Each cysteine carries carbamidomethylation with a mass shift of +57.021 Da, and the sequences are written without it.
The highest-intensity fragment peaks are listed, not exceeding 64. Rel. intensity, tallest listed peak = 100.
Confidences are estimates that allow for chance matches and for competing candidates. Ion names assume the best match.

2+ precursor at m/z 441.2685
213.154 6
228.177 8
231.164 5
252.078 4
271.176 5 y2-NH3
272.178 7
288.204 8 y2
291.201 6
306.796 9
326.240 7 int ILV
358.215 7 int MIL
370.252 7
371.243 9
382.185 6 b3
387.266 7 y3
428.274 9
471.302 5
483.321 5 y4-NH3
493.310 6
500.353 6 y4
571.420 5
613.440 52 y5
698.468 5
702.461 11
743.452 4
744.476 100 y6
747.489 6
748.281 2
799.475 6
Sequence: HMILVLR [very high, 99%]
Modifications: none
Monoisotopic mass: 880.5317 Da
Mass error: -10.5 ppm
Bond coverage: 5 of 6
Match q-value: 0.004
Observed mass: 880.522 Da
Cleavage: one end was not made by the enzyme

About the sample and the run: The sample was obtained from Mus musculus. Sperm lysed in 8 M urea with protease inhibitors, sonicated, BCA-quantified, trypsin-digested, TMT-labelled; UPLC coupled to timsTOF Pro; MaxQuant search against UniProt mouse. Conditions of this sample: material: sperm from caudal epididymis; time: 8 weeks old; multiplexed genotypes: Tmem232 knockout and wild type. Digested with trypsin. Mass spectrometer used: timsTOF Pro. Where isotope peaks gave a fragment's charge, it was converted to its singly charged m/z.